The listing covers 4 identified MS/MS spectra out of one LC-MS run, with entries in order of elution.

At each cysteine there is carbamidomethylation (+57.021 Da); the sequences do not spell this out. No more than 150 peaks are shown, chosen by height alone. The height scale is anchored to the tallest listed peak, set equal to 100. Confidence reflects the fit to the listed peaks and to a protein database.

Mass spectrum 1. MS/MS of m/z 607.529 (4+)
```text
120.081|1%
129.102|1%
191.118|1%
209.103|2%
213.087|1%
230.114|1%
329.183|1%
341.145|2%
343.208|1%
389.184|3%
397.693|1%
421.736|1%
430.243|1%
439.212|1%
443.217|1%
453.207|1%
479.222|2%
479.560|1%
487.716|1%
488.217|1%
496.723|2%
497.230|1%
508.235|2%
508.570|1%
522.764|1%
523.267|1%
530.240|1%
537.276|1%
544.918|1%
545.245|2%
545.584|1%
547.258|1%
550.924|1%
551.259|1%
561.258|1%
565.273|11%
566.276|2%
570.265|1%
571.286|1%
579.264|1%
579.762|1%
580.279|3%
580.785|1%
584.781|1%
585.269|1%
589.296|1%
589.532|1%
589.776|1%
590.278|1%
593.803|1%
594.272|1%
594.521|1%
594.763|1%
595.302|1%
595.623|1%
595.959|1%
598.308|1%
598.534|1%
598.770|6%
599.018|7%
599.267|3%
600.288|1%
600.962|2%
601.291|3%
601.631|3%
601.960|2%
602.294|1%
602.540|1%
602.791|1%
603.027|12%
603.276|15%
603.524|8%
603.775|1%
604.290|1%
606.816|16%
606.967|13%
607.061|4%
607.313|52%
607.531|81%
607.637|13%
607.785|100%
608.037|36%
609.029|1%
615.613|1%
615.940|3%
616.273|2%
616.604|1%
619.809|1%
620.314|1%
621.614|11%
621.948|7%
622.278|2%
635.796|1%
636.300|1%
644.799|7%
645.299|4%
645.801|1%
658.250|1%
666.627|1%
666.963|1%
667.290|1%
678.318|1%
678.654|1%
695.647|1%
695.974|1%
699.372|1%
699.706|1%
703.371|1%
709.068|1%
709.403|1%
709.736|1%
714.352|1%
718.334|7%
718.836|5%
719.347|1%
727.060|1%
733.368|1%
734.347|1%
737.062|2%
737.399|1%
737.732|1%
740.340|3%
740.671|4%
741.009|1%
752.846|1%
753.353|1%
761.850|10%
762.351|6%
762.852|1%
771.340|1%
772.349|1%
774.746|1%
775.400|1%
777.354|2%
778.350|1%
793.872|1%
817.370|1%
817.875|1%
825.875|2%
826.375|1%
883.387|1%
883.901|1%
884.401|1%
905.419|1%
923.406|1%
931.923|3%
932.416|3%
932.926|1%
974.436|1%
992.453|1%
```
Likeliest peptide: AHGEGLPDQSFEDSDKFHSPAR
Match probability: 0.99
Could also be: nothing close
Stretches of unproven order: A1-H2, G3-E4, G5-L6, S14-D15, K16-H18, P20-R22
Fragment annotation: imm. F at 120.081 | b2 at 209.103 | internal PD at 213.087 | internal PDQ at 341.145 | y3 at 343.208 | b8^2+ at 389.184 | y7^2+ at 421.736 | y4 at 430.243 | b9^2+ at 453.207 | y12^3+ at 479.222 | y12^3+ isotope at 479.560 | b10-18^2+ at 487.716 | b10-18^2+ isotope at 488.217 | b10^2+ at 496.723 | y13^3+ at 508.235 | y13^3+ isotope at 508.570 | y9^2+ at 522.764 | y9^2+ isotope at 523.267 | a6 at 537.276 | b6-18 at 547.258 | y14^3+ at 550.924 | y14^3+ isotope at 551.259 | b11-18^2+ at 561.258 | b6 at 565.273 | b6 isotope at 566.276 | b11^2+ at 570.265 | y10^2+ at 580.279 | y10^2+ isotope at 580.785 | prec-18^4+ at 603.027 | prec-17^4+ at 603.276 | prec-17^4+ isotope at 603.524 | prec-17^4+ 2nd isotope at 603.775 | prec^4+ at 607.531 | prec^4+ isotope at 607.785 | prec^4+ 2nd isotope at 608.037 | y16^3+ at 621.614 | y16^3+ isotope at 621.948 | y16^3+ 2nd isotope at 622.278 | y11-18^2+ at 635.796 | y11-18^2+ isotope at 636.300 | y11^2+ at 644.799 | y11^2+ isotope at 645.299 | y11^2+ 2nd isotope at 645.801 | b18^3+ at 666.627 | b18^3+ isotope at 666.963 | y18^3+ at 678.318 | y18^3+ isotope at 678.654 | b19^3+ at 695.647 | y12^2+ at 718.334 | y12^2+ isotope at 718.836 | y20^3+ at 740.340 | y20^3+ isotope at 740.671 | y20^3+ 2nd isotope at 741.009 | y13-18^2+ at 752.846 | y13-18^2+ isotope at 753.353 | y13^2+ at 761.850 | y13^2+ isotope at 762.351 | y13^2+ 2nd isotope at 762.852 | b8 at 777.354 | y14-17^2+ at 817.370 | y14-17^2+ isotope at 817.875 | y14^2+ at 825.875 | y14^2+ isotope at 826.375 | y15^2+ at 883.387 | b9 at 905.419 | y16-17^2+ at 923.406 | y16^2+ at 931.923 | b10-18 at 974.436 | b10 at 992.453

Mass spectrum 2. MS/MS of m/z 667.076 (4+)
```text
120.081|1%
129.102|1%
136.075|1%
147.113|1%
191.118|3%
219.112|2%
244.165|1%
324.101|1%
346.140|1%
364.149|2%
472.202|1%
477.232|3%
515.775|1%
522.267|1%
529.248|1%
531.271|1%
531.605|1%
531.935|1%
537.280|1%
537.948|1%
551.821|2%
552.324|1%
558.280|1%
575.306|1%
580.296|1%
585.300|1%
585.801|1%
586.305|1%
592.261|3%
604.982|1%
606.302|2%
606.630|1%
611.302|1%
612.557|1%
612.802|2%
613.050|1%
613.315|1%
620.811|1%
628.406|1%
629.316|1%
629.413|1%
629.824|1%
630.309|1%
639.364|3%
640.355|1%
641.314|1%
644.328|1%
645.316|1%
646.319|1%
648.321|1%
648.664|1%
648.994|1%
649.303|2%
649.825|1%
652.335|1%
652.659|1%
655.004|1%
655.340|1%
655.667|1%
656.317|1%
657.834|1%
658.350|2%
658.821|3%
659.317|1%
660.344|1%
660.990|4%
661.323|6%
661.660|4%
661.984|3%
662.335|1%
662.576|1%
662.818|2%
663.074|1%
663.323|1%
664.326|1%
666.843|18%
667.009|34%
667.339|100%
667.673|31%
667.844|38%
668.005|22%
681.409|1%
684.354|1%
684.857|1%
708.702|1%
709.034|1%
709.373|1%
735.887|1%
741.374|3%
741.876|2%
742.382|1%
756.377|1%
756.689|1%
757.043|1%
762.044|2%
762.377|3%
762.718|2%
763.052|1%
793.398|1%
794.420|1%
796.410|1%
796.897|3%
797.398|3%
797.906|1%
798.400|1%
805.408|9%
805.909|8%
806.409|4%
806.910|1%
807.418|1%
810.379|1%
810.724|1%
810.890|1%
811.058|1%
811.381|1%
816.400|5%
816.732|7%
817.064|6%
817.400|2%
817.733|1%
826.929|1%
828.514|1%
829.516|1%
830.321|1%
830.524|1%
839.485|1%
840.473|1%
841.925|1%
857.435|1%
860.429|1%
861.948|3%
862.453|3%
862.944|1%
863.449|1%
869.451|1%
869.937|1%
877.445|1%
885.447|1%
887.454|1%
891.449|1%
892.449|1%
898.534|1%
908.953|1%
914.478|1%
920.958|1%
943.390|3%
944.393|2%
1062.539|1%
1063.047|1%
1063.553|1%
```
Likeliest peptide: AFYCSSNLIQNNIVHAEEKHYK
Match probability: 0.90
Could also be: nothing close
Stretches of unproven order: A1-F2, S5-N7, N12-Y21
Fragment annotation: imm. F at 120.081 | y1-18 at 129.102 | imm. Y at 136.075 | y1 at 147.113 | a2 at 191.118 | b2 at 219.112 | y13^3+ at 537.280 | prec-18^4+ at 662.576 | prec-17^4+ at 662.818 | prec-17^4+ isotope at 663.074 | prec-17^4+ 2nd isotope at 663.323 | y11^2+ at 684.354 | y11^2+ isotope at 684.857 | y18^3+ at 708.702 | y18^3+ isotope at 709.034 | y18^3+ 2nd isotope at 709.373 | y12^2+ at 741.374 | y12^2+ isotope at 741.876 | y12^2+ 2nd isotope at 742.382 | y19^3+ at 762.044 | y19^3+ isotope at 762.377 | y19^3+ 2nd isotope at 762.718 | y19^3+ 3rd isotope at 763.052 | y13-18^2+ at 796.410 | y13-17^2+ at 796.897 | y13-17^2+ isotope at 797.398 | y13-17^2+ 2nd isotope at 797.906 | y13-17^2+ 3rd isotope at 798.400 | y13^2+ at 805.408 | y13^2+ isotope at 805.909 | y13^2+ 2nd isotope at 806.409 | y13^2+ 3rd isotope at 806.910 | y20^3+ at 816.400 | y20^3+ isotope at 816.732 | y20^3+ 2nd isotope at 817.064 | y20^3+ 3rd isotope at 817.400 | b7 at 830.321 | y14^2+ at 861.948 | y14^2+ isotope at 862.453 | b8 at 943.390 | b8 isotope at 944.393 | y18^2+ at 1062.539 | y18^2+ isotope at 1063.047 | y18^2+ 2nd isotope at 1063.553

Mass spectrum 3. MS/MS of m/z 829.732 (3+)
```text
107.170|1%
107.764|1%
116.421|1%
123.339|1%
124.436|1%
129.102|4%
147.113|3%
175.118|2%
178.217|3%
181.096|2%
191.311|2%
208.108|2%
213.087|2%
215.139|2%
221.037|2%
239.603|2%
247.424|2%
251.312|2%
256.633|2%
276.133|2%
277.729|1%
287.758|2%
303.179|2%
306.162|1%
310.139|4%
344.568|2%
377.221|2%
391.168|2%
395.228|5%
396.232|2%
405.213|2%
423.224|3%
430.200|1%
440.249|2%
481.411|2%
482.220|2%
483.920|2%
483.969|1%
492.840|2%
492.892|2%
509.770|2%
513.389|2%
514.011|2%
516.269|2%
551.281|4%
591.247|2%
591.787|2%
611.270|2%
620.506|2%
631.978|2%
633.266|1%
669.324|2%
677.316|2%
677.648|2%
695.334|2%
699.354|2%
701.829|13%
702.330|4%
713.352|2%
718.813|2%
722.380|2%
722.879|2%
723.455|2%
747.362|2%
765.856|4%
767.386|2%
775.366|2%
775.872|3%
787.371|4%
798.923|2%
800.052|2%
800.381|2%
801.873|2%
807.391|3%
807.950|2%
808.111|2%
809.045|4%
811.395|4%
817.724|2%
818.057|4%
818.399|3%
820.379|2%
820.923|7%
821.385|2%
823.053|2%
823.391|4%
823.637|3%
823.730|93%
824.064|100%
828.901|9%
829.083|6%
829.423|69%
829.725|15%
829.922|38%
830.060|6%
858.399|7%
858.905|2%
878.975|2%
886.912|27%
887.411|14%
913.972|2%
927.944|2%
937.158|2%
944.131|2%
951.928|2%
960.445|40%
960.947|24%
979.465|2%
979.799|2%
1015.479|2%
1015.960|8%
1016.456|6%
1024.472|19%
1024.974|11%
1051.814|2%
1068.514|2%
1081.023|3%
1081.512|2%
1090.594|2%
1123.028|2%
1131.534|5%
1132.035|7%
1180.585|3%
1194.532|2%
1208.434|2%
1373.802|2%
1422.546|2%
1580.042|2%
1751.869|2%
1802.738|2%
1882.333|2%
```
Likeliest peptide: QPTLQFGGQQPMCAGPDTIRER
Match probability: 0.90
Could also be: nothing close
Stretches of unproven order: Q1-P2, G8-Q9, P11-E21
Fragment annotation: y1 at 175.118 | b2-18 at 208.108 | internal PD at 213.087 | internal TL at 215.139 | internal QF at 276.133 | b3-17 at 310.139 | b4-17 at 423.224 | b4 at 440.249 | b5-17 at 551.281 | y12^2+ at 701.829 | y12^2+ isotope at 702.330 | y13^2+ at 765.856 | prec-18^3+ at 823.730 | prec-18^3+ isotope at 824.064 | prec^3+ at 829.725 | prec^3+ isotope at 830.060 | y15^2+ at 858.399 | y15^2+ isotope at 858.905 | y16^2+ at 886.912 | y16^2+ isotope at 887.411 | y17-17^2+ at 951.928 | y17^2+ at 960.445 | y17^2+ isotope at 960.947 | y18-17^2+ at 1015.960 | y18-17^2+ isotope at 1016.456 | y18^2+ at 1024.472 | y18^2+ isotope at 1024.974 | b10-17 at 1068.514 | y19^2+ at 1081.023 | y20-17^2+ at 1123.028 | y20^2+ at 1131.534 | y20^2+ isotope at 1132.035

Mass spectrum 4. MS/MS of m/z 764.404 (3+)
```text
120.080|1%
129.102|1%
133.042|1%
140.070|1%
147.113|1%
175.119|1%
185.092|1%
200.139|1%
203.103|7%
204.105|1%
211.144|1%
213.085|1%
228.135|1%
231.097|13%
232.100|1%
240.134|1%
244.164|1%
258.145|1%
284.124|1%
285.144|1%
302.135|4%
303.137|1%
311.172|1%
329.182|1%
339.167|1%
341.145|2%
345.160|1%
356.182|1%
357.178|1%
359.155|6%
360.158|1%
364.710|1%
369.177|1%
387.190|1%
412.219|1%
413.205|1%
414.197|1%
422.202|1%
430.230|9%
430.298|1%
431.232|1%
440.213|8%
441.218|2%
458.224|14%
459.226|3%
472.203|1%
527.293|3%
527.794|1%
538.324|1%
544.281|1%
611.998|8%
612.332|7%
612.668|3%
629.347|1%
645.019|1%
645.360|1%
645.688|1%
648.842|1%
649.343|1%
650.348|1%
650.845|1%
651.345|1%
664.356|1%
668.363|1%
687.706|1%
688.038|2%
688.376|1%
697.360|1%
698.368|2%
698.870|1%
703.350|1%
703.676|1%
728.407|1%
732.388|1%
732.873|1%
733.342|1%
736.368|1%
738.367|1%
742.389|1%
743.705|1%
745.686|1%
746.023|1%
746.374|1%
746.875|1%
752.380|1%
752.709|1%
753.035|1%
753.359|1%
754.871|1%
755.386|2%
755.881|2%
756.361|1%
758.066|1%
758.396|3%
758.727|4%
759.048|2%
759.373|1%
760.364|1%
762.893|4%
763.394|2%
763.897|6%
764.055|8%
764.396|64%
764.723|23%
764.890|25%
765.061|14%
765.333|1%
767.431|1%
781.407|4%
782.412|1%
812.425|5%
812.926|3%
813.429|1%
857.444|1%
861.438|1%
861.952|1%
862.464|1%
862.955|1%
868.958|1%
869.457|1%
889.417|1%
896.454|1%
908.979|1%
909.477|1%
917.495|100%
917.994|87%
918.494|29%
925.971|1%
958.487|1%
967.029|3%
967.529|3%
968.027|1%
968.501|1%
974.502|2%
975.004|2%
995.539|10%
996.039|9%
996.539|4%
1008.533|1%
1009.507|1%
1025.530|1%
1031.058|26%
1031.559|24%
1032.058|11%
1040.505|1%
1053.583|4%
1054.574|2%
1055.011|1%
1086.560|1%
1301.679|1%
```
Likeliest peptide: TEAGVPLVEVQDPVEVPSGGRR
Match probability: 0.90
Could also be: nothing close
Stretches of unproven order: T1-E2, P6-L7, Q11-D12, P13-E15, P17-R21
Fragment annotation: y1 at 175.119 | internal PS at 185.092 | internal VQ-28 at 200.139 | a2 at 203.103 | a2 isotope at 204.105 | internal PL at 211.144 | b2-18 at 213.085 | internal VQ at 228.135 | b2 at 231.097 | b2 isotope at 232.100 | b3-18 at 284.124 | b3 at 302.135 | b3 isotope at 303.137 | internal EVQ-18 at 339.167 | b4-18 at 341.145 | internal EVQ at 357.178 | b4 at 359.155 | b4 isotope at 360.158 | y7^2+ at 364.710 | internal EVPS at 413.205 | a5 at 430.230 | a5 isotope at 431.232 | b5-18 at 440.213 | b5-18 isotope at 441.218 | b5 at 458.224 | b5 isotope at 459.226 | internal EVQD at 472.203 | y10^2+ at 527.293 | y10^2+ isotope at 527.794 | internal PLVEV at 538.324 | y6 at 629.347 | y12^2+ at 648.842 | y12^2+ isotope at 649.343 | b7 at 668.363 | y20^3+ at 687.706 | y20^3+ isotope at 688.038 | y20^3+ 2nd isotope at 688.376 | y13^2+ at 698.368 | y13^2+ isotope at 698.870 | prec-18^3+ at 758.396 | prec-18^3+ isotope at 758.727 | b8 at 767.431 | y15^2+ at 812.425 | y15^2+ isotope at 812.926 | y15^2+ 2nd isotope at 813.429 | y17-17^2+ at 908.979 | y17-17^2+ isotope at 909.477 | y17^2+ at 917.495 | y17^2+ isotope at 917.994 | y17^2+ 2nd isotope at 918.494 | y18^2+ at 967.029 | y18^2+ isotope at 967.529 | y18^2+ 2nd isotope at 968.027 | b10 at 995.539 | b10 isotope at 996.539 | y20^2+ at 1031.058 | y20^2+ isotope at 1031.559 | y20^2+ 2nd isotope at 1032.058 | y10 at 1053.583

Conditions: Recorded for this sample: run type: standard. Spectra were acquired by HCD fragmentation. The peptides are synthetic standards.